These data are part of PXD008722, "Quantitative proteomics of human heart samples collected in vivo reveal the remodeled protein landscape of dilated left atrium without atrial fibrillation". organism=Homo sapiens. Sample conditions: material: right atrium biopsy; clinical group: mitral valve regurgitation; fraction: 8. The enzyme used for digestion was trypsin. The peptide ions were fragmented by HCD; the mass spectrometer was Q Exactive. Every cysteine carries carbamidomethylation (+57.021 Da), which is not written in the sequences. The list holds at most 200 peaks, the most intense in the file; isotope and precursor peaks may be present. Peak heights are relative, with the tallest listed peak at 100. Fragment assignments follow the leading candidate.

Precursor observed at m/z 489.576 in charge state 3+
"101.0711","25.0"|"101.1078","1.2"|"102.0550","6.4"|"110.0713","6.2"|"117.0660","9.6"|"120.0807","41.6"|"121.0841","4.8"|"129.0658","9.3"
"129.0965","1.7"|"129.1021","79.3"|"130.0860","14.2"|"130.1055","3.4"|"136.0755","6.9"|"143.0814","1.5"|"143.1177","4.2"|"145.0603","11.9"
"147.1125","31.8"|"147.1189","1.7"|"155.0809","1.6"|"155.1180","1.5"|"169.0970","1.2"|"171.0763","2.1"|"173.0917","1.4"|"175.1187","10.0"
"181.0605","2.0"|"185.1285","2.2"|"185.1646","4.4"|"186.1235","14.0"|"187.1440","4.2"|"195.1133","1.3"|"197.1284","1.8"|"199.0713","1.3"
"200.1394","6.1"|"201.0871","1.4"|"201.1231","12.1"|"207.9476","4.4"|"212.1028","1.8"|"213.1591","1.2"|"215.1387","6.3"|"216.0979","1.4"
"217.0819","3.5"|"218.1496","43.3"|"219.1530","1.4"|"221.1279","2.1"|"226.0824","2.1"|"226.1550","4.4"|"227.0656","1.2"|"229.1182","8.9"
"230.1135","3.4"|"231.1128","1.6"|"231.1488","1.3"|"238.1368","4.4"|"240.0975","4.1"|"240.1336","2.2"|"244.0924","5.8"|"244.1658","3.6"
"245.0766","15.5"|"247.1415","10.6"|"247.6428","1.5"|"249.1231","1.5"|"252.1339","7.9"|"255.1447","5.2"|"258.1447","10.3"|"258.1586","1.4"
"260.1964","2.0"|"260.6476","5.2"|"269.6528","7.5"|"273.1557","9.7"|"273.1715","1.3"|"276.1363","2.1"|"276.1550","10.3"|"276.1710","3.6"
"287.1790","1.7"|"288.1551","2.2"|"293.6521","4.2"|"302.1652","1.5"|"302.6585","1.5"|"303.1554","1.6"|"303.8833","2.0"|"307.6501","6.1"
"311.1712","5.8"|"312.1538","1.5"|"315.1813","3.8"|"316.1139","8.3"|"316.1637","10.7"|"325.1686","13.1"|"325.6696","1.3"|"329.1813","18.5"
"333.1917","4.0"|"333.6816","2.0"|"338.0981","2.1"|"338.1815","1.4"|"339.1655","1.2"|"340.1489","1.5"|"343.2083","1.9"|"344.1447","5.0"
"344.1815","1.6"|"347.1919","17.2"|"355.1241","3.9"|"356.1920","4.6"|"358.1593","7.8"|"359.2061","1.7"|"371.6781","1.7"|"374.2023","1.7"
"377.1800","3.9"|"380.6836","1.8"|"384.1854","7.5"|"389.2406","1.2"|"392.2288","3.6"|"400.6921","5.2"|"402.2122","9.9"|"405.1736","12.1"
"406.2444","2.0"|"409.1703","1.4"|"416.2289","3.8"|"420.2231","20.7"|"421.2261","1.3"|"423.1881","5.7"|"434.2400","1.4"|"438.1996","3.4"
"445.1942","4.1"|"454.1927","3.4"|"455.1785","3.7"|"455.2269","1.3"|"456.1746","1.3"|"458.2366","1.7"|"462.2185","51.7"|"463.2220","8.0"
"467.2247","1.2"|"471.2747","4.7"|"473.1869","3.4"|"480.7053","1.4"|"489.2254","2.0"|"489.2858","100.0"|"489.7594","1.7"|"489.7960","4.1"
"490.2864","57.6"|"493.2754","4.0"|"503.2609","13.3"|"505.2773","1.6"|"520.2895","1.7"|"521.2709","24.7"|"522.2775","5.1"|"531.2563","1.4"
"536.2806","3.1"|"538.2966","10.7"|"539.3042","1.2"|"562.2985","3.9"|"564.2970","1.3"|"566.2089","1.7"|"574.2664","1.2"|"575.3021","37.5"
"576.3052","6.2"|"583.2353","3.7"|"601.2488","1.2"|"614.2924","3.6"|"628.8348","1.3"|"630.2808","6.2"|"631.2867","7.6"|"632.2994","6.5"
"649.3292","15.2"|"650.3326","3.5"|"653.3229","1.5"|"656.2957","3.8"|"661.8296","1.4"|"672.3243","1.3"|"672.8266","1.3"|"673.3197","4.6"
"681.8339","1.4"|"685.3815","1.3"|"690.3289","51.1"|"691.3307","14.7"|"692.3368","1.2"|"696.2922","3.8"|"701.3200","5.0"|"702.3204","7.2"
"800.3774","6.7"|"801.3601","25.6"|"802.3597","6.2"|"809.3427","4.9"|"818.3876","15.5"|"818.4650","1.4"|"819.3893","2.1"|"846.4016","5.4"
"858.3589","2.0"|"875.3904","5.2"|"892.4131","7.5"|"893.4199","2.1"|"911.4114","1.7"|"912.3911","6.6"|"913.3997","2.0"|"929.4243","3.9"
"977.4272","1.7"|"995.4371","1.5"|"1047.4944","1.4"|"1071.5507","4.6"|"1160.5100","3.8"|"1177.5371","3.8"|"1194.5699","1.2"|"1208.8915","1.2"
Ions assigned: 147.1125 y1 +K, 218.1496 y2 +A, 347.1919 y3 +E, 462.2185 y4 +D, 575.3021 y5 +I, 288.1551 y5++, 690.3289 y6 +D, 818.3876 y7 +Q, 1047.4944 y9 +TQ, 1194.5699 y10 +F, 661.8296 y11++ +K, 145.0603 b2 +SG, 273.1557 b3 +K, 420.2231 b4 +F, 521.2709 b5 +T, 649.3292 b6 +Q, 325.1686 b6++, 892.4131 b8 +QD, 129.1021 y1-H2O, 130.0860 y1-NH3, 200.1394 y2-H2O, 201.1231 y2-NH3, 329.1813 y3-H2O, 445.1942 y4-NH3, 672.3243 y6-H2O, 800.3774 y7-H2O, 801.3601 y7-NH3, 400.6921 y7-H2O++, 929.4243 y8-NH3, 1177.5371 y10-NH3, 653.3229 y11-NH3++, 681.8339 y12-NH3++, 255.1447 b3-H2O, 402.2122 b4-H2O, 252.1339 b5-H2O++, 632.2994 b6-NH3, 316.1637 b6-H2O++, 380.6836 b7-NH3++, 875.3904 b8-NH3, 438.1996 b8-NH3++, 117.0660 a2, 392.2288 a4, 493.2754 a5, 173.0917 EA-CO internal, 186.1235 GK internal, 201.0871 EA internal, 212.1028 TQ-H2O internal, 216.0979 QD-CO internal, 217.0819 DE-CO internal, 221.1279 FT-CO internal, 227.0656 DE-H2O internal, 229.1182 DI internal, 230.1135 TQ internal, 231.1128 FT-H2O internal, 244.0924 QD internal, 245.0766 DE internal, 249.1231 FT internal, 276.1710 KF internal, 316.1139 DEA internal, 333.1917 GKF internal, 340.1489 IDE-H2O internal, 344.1447 DID internal, 358.1593 IDE internal, 377.1800 FTQ internal, 434.2400 GKFT internal, 473.1869 DIDE internal, 505.2773 KFTQ internal, 101.0711 imm. Q, 101.1078 imm. K, 102.0550 imm. E, 120.0807 imm. F, 121.0841 imm. F 13C, 130.1055 y1-H2O 13C, 219.1530 y2 13C, 325.6696 b6++ 13C, 421.2261 b4 13C, 463.2220 y4 13C, 522.2775 b5 13C, 576.3052 y5 13C, 650.3326 b6 13C, 691.3307 y6 13C, 692.3368 y6 13C2, 802.3597 y7-NH3 13C, 819.3893 y7 13C, 893.4199 b8 13C
Matches:
* SGKFTQQDIDEAK [firm, 99%]
Cleavages seen: 11 of 12; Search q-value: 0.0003; Source protein: Presequence protease, mitochondrial (PITRM1, Q5JRX3)